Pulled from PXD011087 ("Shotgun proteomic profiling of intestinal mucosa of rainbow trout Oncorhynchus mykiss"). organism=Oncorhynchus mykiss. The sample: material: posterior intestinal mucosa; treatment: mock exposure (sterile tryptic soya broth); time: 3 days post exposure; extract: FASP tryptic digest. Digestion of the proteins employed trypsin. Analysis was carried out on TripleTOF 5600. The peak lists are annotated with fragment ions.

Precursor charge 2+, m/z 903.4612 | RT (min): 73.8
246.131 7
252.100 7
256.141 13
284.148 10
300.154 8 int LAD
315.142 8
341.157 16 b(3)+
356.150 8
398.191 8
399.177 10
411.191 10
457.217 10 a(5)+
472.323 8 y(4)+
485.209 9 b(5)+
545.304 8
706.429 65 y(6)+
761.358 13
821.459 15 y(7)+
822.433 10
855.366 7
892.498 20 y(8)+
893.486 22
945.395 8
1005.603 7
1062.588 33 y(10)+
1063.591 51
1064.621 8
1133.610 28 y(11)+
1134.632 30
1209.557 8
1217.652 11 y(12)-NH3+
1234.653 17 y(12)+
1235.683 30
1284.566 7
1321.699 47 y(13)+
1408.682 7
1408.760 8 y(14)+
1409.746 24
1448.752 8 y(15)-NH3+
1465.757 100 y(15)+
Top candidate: GPWGSSTAGLADSFLLAR - 99%
Modifications: none
Chemical formula: C81H124N22O25
Theoretical neutral mass: 1804.9108 Da
Error: -1.6 ppm
Matched intensity: 56%
Bond coverage: 10 of 17
Measured neutral mass: 1804.908 Da